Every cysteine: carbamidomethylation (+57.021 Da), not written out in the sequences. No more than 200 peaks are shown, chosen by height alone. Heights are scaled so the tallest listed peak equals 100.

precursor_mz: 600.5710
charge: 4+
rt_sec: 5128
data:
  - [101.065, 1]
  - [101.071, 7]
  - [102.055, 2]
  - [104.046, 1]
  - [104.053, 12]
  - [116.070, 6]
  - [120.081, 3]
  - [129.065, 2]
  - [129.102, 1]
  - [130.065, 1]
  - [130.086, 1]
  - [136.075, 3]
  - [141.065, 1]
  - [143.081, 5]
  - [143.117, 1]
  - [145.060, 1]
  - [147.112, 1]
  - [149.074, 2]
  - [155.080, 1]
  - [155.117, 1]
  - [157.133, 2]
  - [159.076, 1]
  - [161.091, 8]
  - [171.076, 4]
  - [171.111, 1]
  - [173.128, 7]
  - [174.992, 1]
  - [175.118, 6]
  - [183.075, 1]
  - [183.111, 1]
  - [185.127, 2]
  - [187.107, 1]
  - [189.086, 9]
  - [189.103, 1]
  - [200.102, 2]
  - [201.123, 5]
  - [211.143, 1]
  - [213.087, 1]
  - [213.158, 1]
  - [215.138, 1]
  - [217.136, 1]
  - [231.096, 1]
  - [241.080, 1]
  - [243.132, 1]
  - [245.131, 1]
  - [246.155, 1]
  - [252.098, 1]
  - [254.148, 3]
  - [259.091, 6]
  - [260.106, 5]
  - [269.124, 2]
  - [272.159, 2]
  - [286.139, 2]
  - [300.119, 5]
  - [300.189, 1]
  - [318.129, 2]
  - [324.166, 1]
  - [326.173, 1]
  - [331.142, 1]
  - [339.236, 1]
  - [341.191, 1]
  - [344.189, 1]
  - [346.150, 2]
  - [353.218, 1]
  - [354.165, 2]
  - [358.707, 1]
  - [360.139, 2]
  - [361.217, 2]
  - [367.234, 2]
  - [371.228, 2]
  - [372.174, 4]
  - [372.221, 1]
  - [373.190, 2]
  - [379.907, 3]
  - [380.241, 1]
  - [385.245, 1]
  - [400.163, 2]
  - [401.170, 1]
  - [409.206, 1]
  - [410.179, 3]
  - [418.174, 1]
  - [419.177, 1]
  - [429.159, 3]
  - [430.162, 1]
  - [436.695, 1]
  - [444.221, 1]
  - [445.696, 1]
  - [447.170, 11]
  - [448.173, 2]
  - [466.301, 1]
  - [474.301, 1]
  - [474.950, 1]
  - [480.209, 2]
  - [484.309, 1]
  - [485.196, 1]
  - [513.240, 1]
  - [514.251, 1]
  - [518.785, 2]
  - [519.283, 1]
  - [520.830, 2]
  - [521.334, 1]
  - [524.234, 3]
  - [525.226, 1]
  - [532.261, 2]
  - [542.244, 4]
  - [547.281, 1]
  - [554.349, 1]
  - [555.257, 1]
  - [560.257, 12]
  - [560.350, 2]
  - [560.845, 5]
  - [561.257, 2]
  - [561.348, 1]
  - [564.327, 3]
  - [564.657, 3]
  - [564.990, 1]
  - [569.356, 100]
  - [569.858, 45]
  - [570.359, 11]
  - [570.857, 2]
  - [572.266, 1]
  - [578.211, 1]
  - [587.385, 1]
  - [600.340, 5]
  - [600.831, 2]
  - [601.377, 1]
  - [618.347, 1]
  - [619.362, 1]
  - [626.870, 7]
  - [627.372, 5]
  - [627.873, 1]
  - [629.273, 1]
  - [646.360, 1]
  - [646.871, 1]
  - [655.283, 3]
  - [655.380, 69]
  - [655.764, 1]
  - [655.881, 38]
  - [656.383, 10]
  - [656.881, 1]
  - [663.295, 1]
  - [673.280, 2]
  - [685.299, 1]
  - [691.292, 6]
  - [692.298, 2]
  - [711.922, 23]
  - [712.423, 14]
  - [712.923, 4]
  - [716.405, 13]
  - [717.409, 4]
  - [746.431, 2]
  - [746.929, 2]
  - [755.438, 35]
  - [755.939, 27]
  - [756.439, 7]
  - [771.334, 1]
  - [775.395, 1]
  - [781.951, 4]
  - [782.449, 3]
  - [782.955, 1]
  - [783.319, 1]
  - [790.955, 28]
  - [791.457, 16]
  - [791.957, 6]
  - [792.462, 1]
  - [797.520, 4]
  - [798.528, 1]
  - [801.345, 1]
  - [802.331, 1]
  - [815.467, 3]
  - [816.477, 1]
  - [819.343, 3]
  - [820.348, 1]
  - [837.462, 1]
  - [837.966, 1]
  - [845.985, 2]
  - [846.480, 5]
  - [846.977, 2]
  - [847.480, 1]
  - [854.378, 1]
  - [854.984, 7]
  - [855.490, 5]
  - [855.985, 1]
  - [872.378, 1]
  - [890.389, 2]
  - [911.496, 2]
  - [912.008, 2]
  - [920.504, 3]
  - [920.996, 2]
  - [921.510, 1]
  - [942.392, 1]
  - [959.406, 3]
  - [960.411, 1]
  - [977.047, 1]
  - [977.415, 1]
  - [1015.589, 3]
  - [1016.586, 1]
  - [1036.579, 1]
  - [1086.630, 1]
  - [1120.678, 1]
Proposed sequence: STEEIMQASLGDPSRPLLLSVR, probability 0.99
PTMs: none; Theoretical neutral mass: 2398.2526 Da; Precursor mass error: +1.0 ppm; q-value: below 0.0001; Stretches of unproven order: S1-T2, S14-R15, P16-L17, S20-V21
Peak identities: imm(Q) 101.07, imm(E) 102.06, imm(M) 104.05, internal-AS-H2O 141.07, internal-LG-CO 143.12, internal-AS 159.08, a2 161.09, b2-H2O 171.08, internal-LG 171.11, internal-SL-CO 173.13, y1 175.12, internal-SL-H2O 183.11, internal-SV 187.11, b2 189.09, internal-QA 200.10, internal-SL 201.12, internal-PL 211.14, internal-DP 213.09, internal-EI-CO 215.14, internal-IM-CO 217.14, internal-TE 231.10, internal-EE-H2O 241.08, internal-EI 243.13, internal-IM 245.13, internal-ASL-H2O 254.15, internal-EE 259.09, internal-MQ 260.11, internal-ASL 272.16, internal-LGD 286.14, b3-H2O 300.12, internal-LSV 300.19, b3 318.13, internal-MQA 331.14, internal-PSR 341.19, y3-NH3 344.19, internal-EEI-H2O 354.17, internal-TEE 360.14, y3 361.22, internal-EEI 372.17, internal-IMQ 373.19, y10(3+) 379.91, y10(3+) iso1 380.24, internal-MQAS 418.17, a4 419.18, b4-H2O 429.16, b4-H2O iso1 430.16, b4 447.17, b4 iso1 448.17, y4 474.30, y13(3+) 474.95, y9(2+) 520.83, y9(2+) iso1 521.33, a5 532.26, b5-H2O 542.24, b5 560.26, y10-H2O(2+) 560.35, y10-NH3(2+) 560.85, b5 iso1 561.26, y10-NH3(2+) iso1 561.35, y10(2+) 569.36, y10(2+) iso1 569.86, y10(2+) iso2 570.36, y10(2+) iso3 570.86, y5 587.39, y11(2+) 626.87, y11(2+) iso1 627.37, y11(2+) iso2 627.87, y12-NH3(2+) 646.87, y12(2+) 655.38, y12(2+) iso1 655.88, y12(2+) iso2 656.38, y12(2+) iso3 656.88, a6 663.30, b6-H2O 673.28, b6 691.29, b6 iso1 692.30, y13(2+) 711.92, y13(2+) iso1 712.42, y13(2+) iso2 712.92, y14-H2O(2+) 746.43, y14-H2O(2+) iso1 746.93, y14(2+) 755.44, y14(2+) iso1 755.94, y14(2+) iso2 756.44, y15-H2O(2+) 781.95, y15-H2O(2+) iso1 782.45, y15-H2O(2+) iso2 782.96, y15(2+) 790.96, y15(2+) iso1 791.46, y15(2+) iso2 791.96, y15(2+) iso3 792.46, y7 797.52, y7 iso1 798.53, b7-H2O 801.35, b7-NH3 802.33, y16-H2O(2+) 845.99, y16(2+) 854.98, y16(2+) iso1 855.49, y16(2+) iso2 855.99, b8-H2O 872.38, b8 890.39, y17-H2O(2+) 911.50, y17(2+) 920.50, b9-H2O 959.41, b9-H2O iso1 960.41, y18(2+) 977.05, b9 977.42, y10-NH3 1120.68

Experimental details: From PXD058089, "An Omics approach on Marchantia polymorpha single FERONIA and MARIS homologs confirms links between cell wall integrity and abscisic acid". Sample: Marchantia polymorpha. Sample conditions: run type: fraction series; material: thallus with rhizoids; pooled conditions: Tak-1, Tak-2, Mpfer-1, Mpmri-1; extract: strong cation exchange fractionation; fraction: SCX fraction 8. Proteolytic enzyme: trypsin. Acquisition: HCD on Q Exactive Plus.